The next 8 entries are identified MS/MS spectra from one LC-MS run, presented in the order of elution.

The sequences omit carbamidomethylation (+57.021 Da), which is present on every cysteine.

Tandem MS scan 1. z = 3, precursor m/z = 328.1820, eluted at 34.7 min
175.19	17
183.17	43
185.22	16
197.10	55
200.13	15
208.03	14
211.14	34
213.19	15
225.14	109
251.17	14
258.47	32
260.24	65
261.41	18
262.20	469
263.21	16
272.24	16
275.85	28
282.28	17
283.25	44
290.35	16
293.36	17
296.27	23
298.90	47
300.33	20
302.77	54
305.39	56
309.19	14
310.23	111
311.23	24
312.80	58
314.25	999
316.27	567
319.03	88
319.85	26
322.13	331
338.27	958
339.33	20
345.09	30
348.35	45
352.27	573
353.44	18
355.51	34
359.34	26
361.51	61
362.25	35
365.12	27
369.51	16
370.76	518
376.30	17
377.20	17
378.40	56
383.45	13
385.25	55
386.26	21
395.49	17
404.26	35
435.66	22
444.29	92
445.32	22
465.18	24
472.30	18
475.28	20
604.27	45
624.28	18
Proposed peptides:
  ELLHEVSR (confidence 95%)
Matched peaks:
262.20  y2
314.25  y5^2
370.76  y6^2
225.14  b2-H2O
338.27  b3-H2O
352.27  b6-H2O^2
322.13  precursor-H2O^3

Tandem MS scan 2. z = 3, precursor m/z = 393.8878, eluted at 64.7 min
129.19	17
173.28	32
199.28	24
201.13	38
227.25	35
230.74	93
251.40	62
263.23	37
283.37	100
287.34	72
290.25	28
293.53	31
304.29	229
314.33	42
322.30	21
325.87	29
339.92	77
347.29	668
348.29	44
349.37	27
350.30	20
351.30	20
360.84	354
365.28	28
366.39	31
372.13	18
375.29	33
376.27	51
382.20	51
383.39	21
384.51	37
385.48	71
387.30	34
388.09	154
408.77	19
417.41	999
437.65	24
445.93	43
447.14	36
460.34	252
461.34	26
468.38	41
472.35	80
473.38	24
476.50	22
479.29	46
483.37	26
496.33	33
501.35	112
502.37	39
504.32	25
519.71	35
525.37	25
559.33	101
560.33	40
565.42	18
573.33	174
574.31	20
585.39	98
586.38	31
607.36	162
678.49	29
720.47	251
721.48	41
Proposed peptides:
  HIEVQILGDR (confidence 99%)
Matched peaks:
290.25  y2
347.29  y3
460.34  y4
230.74  y4^2
573.33  y5
287.34  y5^2
479.29  b4
607.36  b5
304.29  b5^2
720.47  b6
360.84  b6^2
417.41  b7^2
388.09  precursor-H2O^3
574.31  y5 13C
721.48  b6 13C

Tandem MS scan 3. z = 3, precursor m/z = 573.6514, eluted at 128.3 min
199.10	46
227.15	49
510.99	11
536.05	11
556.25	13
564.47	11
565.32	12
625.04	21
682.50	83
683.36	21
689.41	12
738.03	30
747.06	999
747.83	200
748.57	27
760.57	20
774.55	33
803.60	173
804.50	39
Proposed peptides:
  ILEDVESAMKPFIVK (confidence 90%)
Matched peaks:
625.04  y11^2
682.50  y12^2
747.06  y13^2
803.60  y14^2
227.15  b2
199.10  a2

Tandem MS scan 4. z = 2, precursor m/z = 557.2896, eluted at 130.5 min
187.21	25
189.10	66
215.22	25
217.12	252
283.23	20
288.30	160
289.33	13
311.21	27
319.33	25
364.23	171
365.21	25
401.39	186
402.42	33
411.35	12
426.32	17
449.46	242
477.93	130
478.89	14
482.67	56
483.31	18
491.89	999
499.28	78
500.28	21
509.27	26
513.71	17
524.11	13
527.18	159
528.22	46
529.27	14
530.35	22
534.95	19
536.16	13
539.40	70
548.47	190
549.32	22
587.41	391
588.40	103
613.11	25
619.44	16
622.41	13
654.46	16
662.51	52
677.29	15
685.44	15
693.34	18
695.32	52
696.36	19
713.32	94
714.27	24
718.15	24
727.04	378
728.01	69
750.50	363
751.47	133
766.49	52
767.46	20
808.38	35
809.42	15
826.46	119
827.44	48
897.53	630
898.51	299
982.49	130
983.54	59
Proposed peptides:
  SEFYWLRL (confidence 99%)
Matched peaks:
288.30  y2
401.39  y3
587.41  y4
750.50  y5
897.53  y6
449.46  y6^2
217.12  b2
364.23  b3
527.18  b4
713.32  b5
826.46  b6
982.49  b7
491.89  b7^2
509.27  b4-H2O
695.32  b5-H2O
808.38  b6-H2O
189.10  a2
499.28  a4
548.47  precursor-H2O^2
365.21  b3 13C
402.42  y3 13C
528.22  b4 13C
588.40  y4 13C
696.36  b5-H2O 13C
714.27  b5 13C
751.47  y5 13C
809.42  b6-H2O 13C
827.44  b6 13C
898.51  y6 13C
983.54  b7 13C

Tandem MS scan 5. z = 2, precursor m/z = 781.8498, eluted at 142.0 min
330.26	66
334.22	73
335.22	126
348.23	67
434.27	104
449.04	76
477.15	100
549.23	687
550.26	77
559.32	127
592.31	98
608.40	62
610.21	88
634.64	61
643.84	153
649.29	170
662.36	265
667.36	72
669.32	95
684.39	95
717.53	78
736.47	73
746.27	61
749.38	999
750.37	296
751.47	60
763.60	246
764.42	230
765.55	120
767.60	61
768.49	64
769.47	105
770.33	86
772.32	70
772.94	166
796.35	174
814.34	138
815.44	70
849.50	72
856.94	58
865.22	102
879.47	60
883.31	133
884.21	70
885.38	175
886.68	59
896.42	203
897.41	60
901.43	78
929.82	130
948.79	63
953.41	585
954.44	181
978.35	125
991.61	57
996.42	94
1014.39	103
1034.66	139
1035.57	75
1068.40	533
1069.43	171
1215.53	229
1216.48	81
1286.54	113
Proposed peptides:
  EFAFDGFSIDVCR (confidence 99%)
Source protein: Calpain-A (CGI_10026186, K1Q056)
Matched peaks:
335.22  y2
434.27  y3
549.23  y4
662.36  y5
749.38  y6
896.42  y7
953.41  y8
1068.40  y9
1215.53  y10
608.40  y10^2
1286.54  y11
643.84  y11^2
717.53  y12^2
348.23  b3
610.21  b5
667.36  b6
814.34  b7
901.43  b8
1014.39  b9
879.47  y7-NH3
330.26  b3-H2O
477.15  b4-H2O
592.31  b5-H2O
649.29  b6-H2O
796.35  b7-H2O
883.31  b8-H2O
996.42  b9-H2O
772.94  precursor-H2O^2
550.26  y4 13C
750.37  y6 13C
815.44  b7 13C
884.21  b8-H2O 13C
897.41  y7 13C
954.44  y8 13C
1069.43  y9 13C
1216.48  y10 13C

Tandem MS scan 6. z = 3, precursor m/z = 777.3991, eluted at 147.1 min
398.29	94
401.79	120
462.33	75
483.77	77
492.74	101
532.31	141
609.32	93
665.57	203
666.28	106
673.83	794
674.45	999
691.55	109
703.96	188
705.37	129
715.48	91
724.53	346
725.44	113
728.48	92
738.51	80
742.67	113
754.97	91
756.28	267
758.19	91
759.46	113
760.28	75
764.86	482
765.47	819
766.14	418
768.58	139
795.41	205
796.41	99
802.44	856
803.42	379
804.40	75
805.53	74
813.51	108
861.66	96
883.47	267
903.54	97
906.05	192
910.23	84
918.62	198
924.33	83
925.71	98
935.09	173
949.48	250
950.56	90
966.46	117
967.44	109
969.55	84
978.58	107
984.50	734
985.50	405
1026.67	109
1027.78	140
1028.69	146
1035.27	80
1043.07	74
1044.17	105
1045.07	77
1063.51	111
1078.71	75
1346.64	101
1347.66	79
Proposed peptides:
  QPIGVSGMITPWNFPNAMITR (confidence 90%)
Matched peaks:
705.37  y6
802.44  y7
401.79  y7^2
949.48  y8
1063.51  y9
1346.64  y11
673.83  y11^2
724.53  y12^2
918.62  y16^2
883.47  b9
984.50  b10
492.74  b10^2
691.55  b13^2
764.86  b14^2
813.51  b15^2
906.05  b17^2
1078.71  b20^2
715.48  y12-H2O^2
1044.17  y19-H2O^2
966.46  b10-H2O
483.77  b10-H2O^2
861.66  b16-H2O^2
532.31  y9^2 or b11-H2O^2
803.42  y7 13C
950.56  y8 13C
985.50  b10 13C
1347.66  y11 13C

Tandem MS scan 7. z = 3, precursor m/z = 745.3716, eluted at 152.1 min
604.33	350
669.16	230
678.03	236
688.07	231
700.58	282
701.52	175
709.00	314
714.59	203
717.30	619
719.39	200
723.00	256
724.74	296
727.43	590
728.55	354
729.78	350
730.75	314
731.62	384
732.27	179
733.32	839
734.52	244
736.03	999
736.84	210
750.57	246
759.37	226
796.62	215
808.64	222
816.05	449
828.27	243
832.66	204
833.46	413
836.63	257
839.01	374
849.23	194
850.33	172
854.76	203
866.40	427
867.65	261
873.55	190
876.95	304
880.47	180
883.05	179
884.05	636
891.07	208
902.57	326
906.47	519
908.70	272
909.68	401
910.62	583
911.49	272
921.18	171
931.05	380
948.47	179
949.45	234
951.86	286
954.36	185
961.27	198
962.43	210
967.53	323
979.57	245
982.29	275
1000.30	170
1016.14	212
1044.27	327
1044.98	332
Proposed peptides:
  VDVVGDNAPDVWSYLTENIK (confidence 99%)
Source protein: Glutathione peroxidase (A0A8W8KDI2)
Matched peaks:
604.33  y5
717.30  y6
880.47  y7
967.53  y8
733.32  y12^2
883.05  y15^2
961.27  y17^2
678.03  b13^2
816.05  b15^2
866.40  b16^2
931.05  b17^2
1044.98  b19^2
759.37  b14^2 or y13-H2O^2

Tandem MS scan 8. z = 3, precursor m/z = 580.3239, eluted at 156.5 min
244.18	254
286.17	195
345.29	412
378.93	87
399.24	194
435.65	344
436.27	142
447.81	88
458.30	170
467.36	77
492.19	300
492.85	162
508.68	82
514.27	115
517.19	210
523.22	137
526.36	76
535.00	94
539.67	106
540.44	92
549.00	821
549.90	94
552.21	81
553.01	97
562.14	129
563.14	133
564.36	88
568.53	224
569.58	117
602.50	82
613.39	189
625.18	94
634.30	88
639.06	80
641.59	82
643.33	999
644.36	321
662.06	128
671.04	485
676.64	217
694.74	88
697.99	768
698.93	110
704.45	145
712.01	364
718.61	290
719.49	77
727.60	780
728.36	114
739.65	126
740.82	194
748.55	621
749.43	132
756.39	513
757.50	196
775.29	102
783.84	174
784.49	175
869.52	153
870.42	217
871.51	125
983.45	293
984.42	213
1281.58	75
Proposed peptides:
  GDILDEIINLGQLTPK (confidence 99%)
Matched peaks:
244.18  y2
345.29  y3
458.30  y4
870.42  y8
613.39  y11^2
671.04  y12^2
727.60  y13^2
783.84  y14^2
286.17  b3
399.24  b4
514.27  b5
869.52  b8
1281.58  b12
641.59  b12^2
697.99  b13^2
748.55  b14^2
662.06  y12-H2O^2
718.61  y13-H2O^2
378.93  y7^2 or b7^2
435.65  y8^2 or b8^2
492.19  b9^2 or y9^2
549.00  y10^2 or b10^2
568.53  b11-H2O^2 or y5-H2O
643.33  y6 or b6
756.39  y7 or b7
983.45  b9 or y9
871.51  y8 13C

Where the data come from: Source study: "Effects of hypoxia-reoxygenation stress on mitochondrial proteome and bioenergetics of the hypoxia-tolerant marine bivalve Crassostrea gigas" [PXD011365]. The sample originates from Magallana gigas. Recorded for this sample: material: gill mitochondria; extract: phosphoprotein-enriched mitochondrial proteins. Protein cleavage by trypsin. Precursors were fragmented using CID. Expect fragment mass errors of up to 0.5 m/z.